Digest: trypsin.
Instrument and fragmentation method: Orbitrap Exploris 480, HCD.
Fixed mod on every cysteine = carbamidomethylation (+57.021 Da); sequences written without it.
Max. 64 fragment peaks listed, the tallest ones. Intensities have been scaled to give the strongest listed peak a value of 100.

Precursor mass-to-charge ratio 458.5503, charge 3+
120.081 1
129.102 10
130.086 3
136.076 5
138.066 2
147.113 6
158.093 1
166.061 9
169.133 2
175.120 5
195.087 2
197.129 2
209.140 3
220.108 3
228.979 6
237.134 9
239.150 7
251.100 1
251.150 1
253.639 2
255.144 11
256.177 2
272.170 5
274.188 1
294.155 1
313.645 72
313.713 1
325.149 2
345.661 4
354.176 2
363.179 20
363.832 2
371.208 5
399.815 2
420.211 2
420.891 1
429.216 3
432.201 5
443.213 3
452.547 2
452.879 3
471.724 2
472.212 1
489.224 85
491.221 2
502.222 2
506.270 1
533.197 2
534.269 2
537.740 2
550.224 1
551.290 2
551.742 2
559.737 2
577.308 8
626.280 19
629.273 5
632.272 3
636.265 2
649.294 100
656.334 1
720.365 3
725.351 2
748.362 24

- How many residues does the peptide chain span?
  It has 11 residues.

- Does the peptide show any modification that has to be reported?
  No, none to report.

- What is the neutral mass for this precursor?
  1372.629 Da [(m/z − 1.00728) × 3].

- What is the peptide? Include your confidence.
  #1 VRDYDVHGCPR 99%

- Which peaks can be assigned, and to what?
  y1 (175.120), y2 (272.170), y3 (432.201), y4 (489.224), y5 (626.280), y5++ (313.645), y6 (725.351), y6++ (363.179), y8++ (502.222), y9++ (559.737), b2 (256.177), b3 (371.208), b4 (534.269), b5 (649.294), b5++ (325.149), b6 (748.362), b7++ (443.213), b8++ (471.724), b9++ (551.742), y1-NH3 (158.093), y2-NH3 (255.144), y10-NH3++ (629.273), b2-NH3 (239.150), b2-NH3++ (120.081), b3-NH3 (354.176), b5-NH3 (632.272), a4 (506.270), a6 (720.365), prec-H2O+++ (452.547), prec-NH3+++ (452.879), HG internal (195.087), VH-CO internal (209.140), VH internal (237.134), VHG internal (294.155), RDYD internal (550.224), immonium Y (136.076)

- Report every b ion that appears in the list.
  b2, b3, b4, b5, b6, b7, b8 and b9.